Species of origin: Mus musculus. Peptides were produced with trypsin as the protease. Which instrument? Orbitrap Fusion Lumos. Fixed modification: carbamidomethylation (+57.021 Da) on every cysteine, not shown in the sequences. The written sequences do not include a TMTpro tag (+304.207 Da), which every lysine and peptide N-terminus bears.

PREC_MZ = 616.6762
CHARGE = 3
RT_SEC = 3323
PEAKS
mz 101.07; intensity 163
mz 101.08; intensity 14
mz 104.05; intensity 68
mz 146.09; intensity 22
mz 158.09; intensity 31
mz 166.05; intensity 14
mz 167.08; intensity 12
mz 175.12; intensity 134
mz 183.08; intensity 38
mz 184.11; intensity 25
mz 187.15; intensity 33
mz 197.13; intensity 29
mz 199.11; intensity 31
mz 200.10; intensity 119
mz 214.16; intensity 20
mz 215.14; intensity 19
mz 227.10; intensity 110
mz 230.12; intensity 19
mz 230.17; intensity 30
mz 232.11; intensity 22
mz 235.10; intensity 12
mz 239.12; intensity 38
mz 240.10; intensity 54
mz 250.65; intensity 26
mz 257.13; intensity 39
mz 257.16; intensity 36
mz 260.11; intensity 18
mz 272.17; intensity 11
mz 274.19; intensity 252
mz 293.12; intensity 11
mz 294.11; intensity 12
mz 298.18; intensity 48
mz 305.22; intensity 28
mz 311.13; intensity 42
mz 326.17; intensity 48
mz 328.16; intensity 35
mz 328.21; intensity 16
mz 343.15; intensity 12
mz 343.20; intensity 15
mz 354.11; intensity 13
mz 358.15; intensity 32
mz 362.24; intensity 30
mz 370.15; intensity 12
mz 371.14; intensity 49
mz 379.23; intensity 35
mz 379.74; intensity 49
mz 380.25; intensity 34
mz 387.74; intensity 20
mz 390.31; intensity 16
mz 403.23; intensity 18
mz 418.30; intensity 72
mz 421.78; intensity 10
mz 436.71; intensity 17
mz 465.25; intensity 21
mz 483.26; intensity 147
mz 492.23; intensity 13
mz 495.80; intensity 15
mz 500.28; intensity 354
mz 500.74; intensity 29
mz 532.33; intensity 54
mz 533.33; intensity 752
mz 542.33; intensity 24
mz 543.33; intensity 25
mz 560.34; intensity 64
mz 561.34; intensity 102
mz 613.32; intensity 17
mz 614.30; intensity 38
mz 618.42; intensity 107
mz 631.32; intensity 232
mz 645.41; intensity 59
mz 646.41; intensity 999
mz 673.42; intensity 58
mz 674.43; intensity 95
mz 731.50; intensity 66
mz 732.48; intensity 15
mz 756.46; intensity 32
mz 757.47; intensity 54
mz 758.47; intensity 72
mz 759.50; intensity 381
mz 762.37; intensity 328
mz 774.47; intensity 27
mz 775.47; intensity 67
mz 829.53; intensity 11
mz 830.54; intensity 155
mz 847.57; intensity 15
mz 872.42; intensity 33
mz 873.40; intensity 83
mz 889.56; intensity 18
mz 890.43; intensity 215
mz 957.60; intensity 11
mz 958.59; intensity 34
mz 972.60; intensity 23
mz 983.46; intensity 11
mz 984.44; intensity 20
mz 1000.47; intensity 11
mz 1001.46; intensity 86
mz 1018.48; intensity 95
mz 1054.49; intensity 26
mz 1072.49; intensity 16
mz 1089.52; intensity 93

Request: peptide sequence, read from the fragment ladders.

The precursor is at m/z 616.6762, its charge is 3+, and its neutral mass is 1847.007 Da.

Beginning at water plus a proton (19.018), read the y ions from the C-terminus:
y1 175.12: +156.10 = R
y2 274.19: +99.07 = V
y3 403.23: +129.04 = E
y4 500.28: +97.05 = P
y5 631.32: +131.04 = M
y6 762.37: +131.05 = M
y7 890.43: +128.06 = Q
y8 1018.48: +128.05 = Q
y9 1089.52: +71.04 = A
MH+ exceeds the last y ion by 758.49, corresponding to an unassigned stretch

b ladder (N-terminus first), start = proton (1.007):
b1 418.30: +417.29 = L/I with the terminal +304.21
b2 533.33: +115.03 = D
b3 646.41: +113.08 = L/I
b4 759.50: +113.09 = L/I
b5 830.54: +71.04 = A
b6 958.59: +128.05 = Q

Answer: the peptide is LDLIAQQMMPEVR, with calculated mass 1846.997 Da. The masses do not tell L from I, so that choice is not read from the ladders.

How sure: firm, 99%
Matched peaks:
  101.07 immonium Q
  104.05 immonium M
  158.09 y1-17
  175.12 y1
  199.11 int. PE-28
  200.10 int. AQ
  227.10 int. PE
  232.11 int. QM-28
  250.65 y4(2+)
  257.13 int. QQ
  257.16 y2-17
  260.11 int. QM
  274.19 y2
  305.22 cleaved tag
  326.17 int. PEV
  328.16 int. AQQ
  358.15 int. MPE
  390.31 a1
  403.23 y3
  418.30 b1
  436.71 y7-18(2+)
  483.26 y4-17
  500.28 y4
  500.74 y8-18(2+)
  533.33 b2
  613.32 y5-18
  614.30 y5-17
  618.42 a3
  631.32 y5
  646.41 b3
  731.50 a4
  759.50 b4
  762.37 y6
  830.54 b5
  872.42 y7-18
  873.40 y7-17
  890.43 y7
  958.59 b6
  1000.47 y8-18
  1001.46 y8-17
  1018.48 y8
  1072.49 y9-17
  1089.52 y9